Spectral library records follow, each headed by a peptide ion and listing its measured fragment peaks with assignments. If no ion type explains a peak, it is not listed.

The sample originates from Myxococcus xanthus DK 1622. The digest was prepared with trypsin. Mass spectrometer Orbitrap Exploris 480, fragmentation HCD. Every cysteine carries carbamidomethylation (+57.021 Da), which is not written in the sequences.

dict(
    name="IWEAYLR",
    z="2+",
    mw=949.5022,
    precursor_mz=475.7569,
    peakList={
    837.4253: (48, "y6"),
    820.4067: (3, "y6-NH3"),
    651.3464: (100, "y5"),
    634.3262: (3, "y5-NH3"),
    633.3387: (8, "y5-H2O"),
    522.3040: (30, "y4"),
    451.2706: (6, "y3"),
    434.2386: (2, "y3-NH3"),
    429.2167: (2, "b3"),
    419.2191: (4, "y6++"),
    410.7042: (10, "y6-NH3++"),
    364.1505: (2, "EAY internal"),
    316.1306: (2, "WE internal"),
    300.1707: (13, "b2"),
    288.2020: (3, "y2"),
    272.1760: (23, "a2"),
    271.1768: (4, "y2-NH3")
}
)
Est. probability: 99%